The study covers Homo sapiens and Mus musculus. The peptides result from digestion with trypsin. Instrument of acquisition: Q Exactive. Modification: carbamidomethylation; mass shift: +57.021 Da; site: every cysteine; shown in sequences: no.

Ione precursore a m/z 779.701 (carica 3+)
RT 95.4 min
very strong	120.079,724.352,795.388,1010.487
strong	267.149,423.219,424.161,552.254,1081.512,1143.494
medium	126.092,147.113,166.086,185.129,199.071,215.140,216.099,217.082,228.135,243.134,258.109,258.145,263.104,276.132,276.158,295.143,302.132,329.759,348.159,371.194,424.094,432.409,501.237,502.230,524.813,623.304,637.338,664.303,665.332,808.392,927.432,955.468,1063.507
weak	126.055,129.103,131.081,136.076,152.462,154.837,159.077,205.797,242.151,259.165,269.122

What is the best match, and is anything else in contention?
FFQELFDSELASQATAEFEK [very strong, 99%]

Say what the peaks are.
120.079 [immonium F], 129.103 [y1-H2O], 131.081 [internal AS-CO], 147.113 [y1], 159.077 [internal AS], 185.129 [internal LA], 199.071 [internal SE-H2O], 215.140 [internal EL-CO], 216.099 [internal SQ], 217.082 [internal SE], 243.134 [internal EL], 258.109 [internal QE], 258.145 [y2-H2O], 263.104 [internal FD], 267.149 [a2], 276.132 [internal FQ], 276.158 [y2], 295.143 [b2], 302.132 [internal TAE], 371.194 [internal QEL], 423.219 [y3], 552.254 [b4], 623.304 [y5], 637.338 [a5], 665.332 [b5], 724.352 [y6], 795.388 [y7], 927.432 [b7], 1010.487 [y9], 1063.507 [y10-H2O], 1081.512 [y10], 1143.494 [b9]

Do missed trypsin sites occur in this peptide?
No site was missed.

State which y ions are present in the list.
y1, y2, y3, y5, y6, y7, y9 and y10.

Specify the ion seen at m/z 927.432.
Peak at m/z 927.432, assigned b7: the first 7 residues (FFQELFD), charge 1+.

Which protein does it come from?
Peroxisomal biogenesis factor 19 (PEX19, P40855, Homo sapiens), residues 70 to 89 (shared; other genes: 1).